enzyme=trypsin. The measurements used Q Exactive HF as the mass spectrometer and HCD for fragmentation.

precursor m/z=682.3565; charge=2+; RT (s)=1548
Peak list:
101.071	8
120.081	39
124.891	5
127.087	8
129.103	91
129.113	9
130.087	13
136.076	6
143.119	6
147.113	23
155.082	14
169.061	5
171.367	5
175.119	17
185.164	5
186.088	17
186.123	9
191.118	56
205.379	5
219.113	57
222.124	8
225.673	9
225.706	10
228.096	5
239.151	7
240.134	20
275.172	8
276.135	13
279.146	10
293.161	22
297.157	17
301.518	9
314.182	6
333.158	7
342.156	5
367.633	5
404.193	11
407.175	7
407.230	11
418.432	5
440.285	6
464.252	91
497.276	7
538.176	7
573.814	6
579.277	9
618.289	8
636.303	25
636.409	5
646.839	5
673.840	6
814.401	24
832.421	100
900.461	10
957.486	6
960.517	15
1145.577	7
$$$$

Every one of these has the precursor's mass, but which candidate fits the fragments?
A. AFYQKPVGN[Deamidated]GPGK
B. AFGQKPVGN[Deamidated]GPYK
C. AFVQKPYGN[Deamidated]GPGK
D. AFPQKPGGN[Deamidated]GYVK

B (AFGQKPVGN[Deamidated]GPYK).

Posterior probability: 99%
Ion assignments: y1 at 147.113, y3 at 407.230, y4 at 464.252, y5 at 579.277, y6 at 636.303, y8 at 832.421, y9 at 960.517, y12^2+ at 646.839, b2 at 219.113, b3 at 276.135, b4 at 404.193, b9 at 900.461, b10 at 957.486, y1-H2O at 129.103, y1-NH3 at 130.087, a2 at 191.118, prec-NH3^2+ at 673.840, int(GP-CO) at 127.087, int(GP) at 155.082, int(GQ) at 186.088, int(GQK) at 314.182, int(FGQ) at 333.158, imm(Q) at 101.071, imm(F) at 120.081, imm(Y) at 136.076